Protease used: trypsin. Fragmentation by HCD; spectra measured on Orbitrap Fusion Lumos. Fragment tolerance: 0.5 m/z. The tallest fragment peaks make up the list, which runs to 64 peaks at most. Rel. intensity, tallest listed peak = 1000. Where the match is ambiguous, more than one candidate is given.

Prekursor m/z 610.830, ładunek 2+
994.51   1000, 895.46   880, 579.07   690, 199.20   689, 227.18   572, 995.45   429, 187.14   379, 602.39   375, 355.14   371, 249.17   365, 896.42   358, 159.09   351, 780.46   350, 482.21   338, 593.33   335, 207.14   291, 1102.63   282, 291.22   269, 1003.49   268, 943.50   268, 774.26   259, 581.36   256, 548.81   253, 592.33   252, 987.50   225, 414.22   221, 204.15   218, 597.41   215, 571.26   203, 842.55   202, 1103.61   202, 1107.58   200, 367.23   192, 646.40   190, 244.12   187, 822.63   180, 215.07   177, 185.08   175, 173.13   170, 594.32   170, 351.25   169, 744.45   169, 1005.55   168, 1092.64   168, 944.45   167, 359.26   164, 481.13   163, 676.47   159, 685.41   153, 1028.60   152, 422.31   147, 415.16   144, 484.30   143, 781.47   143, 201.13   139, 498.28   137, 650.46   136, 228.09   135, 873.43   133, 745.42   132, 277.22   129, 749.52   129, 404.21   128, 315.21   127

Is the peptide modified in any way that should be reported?
Negative.

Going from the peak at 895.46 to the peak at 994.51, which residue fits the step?
The difference is 99.05, which corresponds to valine (V), residue mass 99.07.

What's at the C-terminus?
Lysine, i.e. K.

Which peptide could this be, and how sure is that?
ILVDAQVDYGK, probability 0.99

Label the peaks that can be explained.
994.51	y9
895.46	y8
199.20	a2
227.18	b2
995.45	y9 iso1
187.14	y2-NH3
355.14	y6²⁺
896.42	y8 iso1
780.46	y7
482.21	y4
291.22	y5²⁺
581.36	y5
204.15	y2
1107.58	y10
367.23	y3
484.30	a5
781.47	y7 iso1

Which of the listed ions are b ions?
b2.

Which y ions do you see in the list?
y2, y3, y4, y5, y6, y7, y8, y9 and y10.

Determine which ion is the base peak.
Ion: y9. m/z: 994.51. Corresponds to the last 9 residues (VDAQVDYGK), charge 1+.

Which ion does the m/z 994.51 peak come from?
Peak at m/z 994.51, assigned y9: the last 9 residues (VDAQVDYGK), charge 1+.